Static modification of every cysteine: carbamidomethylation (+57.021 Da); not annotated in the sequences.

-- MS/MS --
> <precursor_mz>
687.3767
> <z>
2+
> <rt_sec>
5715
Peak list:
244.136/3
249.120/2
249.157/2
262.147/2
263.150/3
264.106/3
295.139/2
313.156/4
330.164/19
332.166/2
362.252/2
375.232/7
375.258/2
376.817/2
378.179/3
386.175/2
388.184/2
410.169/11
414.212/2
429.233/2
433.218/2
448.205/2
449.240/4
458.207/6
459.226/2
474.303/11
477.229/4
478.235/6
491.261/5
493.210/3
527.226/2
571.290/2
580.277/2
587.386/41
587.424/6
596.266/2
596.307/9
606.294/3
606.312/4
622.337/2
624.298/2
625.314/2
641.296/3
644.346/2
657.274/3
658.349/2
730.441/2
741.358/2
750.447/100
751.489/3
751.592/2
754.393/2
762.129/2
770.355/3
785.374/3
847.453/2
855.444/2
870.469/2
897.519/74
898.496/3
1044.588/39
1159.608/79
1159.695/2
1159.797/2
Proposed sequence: TLDFFYIVLSR
Assignment confidence: fairly high, 95%
Alternative assignments: n/a
Modifications: none
Molecular formula: C67H100N14O17
Error: -0.2 ppm
Matched intensity: 79%
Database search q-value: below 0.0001
Neutral mass: 1372.739 Da
Annotation: y2-H2O (244.136), y2 (262.147), b3 (330.164), y3 (375.232), int. DFF (410.169), a4 (449.240), int. FFY (458.207), b4-H2O (459.226), y4 (474.303), b4 (477.229), int. FFYI (571.290), y5 (587.386), a5 (596.307), b5-H2O (606.294), b5 (624.298), y6 (750.447), y7 (897.519), y8 (1044.588), y9 (1159.608)

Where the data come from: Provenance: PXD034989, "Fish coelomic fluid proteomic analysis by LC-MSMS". Protease used: trypsin. MS used: timsTOF Pro.